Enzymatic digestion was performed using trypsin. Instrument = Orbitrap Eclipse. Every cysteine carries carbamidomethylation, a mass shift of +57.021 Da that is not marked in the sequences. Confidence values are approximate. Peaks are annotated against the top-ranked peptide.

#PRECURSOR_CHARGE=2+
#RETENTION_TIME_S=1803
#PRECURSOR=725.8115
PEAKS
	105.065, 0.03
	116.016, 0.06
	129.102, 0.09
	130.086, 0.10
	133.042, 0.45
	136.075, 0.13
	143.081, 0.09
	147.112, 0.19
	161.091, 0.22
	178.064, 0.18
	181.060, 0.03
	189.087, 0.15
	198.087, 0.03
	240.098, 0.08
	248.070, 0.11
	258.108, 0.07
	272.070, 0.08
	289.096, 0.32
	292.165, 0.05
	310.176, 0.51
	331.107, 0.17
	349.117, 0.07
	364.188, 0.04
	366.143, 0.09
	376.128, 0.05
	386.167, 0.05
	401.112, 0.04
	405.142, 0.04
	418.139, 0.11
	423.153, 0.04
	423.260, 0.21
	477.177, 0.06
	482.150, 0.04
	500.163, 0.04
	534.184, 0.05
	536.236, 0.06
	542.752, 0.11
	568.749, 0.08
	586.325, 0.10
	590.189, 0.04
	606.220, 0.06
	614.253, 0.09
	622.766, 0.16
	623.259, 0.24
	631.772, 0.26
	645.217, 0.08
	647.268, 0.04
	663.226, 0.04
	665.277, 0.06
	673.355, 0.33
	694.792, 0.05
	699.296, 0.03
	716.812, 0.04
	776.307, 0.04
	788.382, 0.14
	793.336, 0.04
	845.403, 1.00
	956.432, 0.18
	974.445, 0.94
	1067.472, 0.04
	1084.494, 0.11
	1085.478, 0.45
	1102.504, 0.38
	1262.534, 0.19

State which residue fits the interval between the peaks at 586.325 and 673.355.
Observed 87.030, residue mass 87.032, matched to serine (S).

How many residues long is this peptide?
Peptide length = 12 residues.

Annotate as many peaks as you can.
129.102 -> y1-H2O, 130.086 -> y1-NH3, 133.042 -> imm C(cam), 136.075 -> imm Y, 147.112 -> y1, 161.091 -> a2, 189.087 -> b2, 240.098 -> int. QE-H2O, 248.070 -> int. SC, 258.108 -> int. QE, 289.096 -> int. CQ, 292.165 -> y2-H2O, 310.176 -> y2, 331.107 -> b3-H2O, 349.117 -> b3, 364.188 -> int. SYL, 376.128 -> int. SCQ, 418.139 -> int. CQE, 423.153 -> int. GDSY, 423.260 -> y3, 477.177 -> b4, 542.752 -> y9-H2O++, 586.325 -> y4, 606.220 -> b5, 622.766 -> y10-H2O++, 623.259 -> y10-NH3++, 631.772 -> y10++, 673.355 -> y5, 716.812 -> precursor-H2O++, 788.382 -> y6, 845.403 -> y7, 956.432 -> y8-H2O, 974.445 -> y8, 1084.494 -> y9-H2O, 1085.478 -> y9-NH3, 1102.504 -> y9, 1262.534 -> y10

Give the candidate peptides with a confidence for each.
TSCQEGDSYLYK, secure